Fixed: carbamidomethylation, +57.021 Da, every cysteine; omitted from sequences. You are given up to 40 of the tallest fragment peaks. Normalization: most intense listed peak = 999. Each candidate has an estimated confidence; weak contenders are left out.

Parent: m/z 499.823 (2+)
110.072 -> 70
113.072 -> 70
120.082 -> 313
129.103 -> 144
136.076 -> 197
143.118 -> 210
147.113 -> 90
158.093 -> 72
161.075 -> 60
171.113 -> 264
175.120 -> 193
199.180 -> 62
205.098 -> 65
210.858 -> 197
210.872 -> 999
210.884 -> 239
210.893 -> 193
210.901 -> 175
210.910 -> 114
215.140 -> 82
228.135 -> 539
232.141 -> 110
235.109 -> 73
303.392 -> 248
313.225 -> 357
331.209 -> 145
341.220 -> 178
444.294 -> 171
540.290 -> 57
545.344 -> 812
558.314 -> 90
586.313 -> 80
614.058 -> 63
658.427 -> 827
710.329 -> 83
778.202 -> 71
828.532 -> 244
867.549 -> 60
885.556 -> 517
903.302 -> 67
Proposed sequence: LGGLLTIVGR
Estimated confidence: 99%
PTMs: none | Intensity explained: 56% | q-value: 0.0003 | Protein: RE01652p (Dmel\CG12171, Q9VNF3) | Measured neutral mass: 997.631 Da
Identified fragments: a2 = 143.118 | y1-NH3 = 158.093 | b2 = 171.113 | y1 = 175.120 | int(LT) = 215.140 | b3 = 228.135 | y2 = 232.141 | a4 = 313.225 | y3 = 331.209 | b4 = 341.220 | y4 = 444.294 | y5 = 545.344 | y6 = 658.427 | y8 = 828.532 | y9-H2O = 867.549 | y9 = 885.556

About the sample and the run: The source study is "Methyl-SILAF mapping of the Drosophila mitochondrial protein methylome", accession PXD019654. Sample source (organism): Drosophila melanogaster. The peptides come from proteins digested with trypsin. Fragmentation | HCD.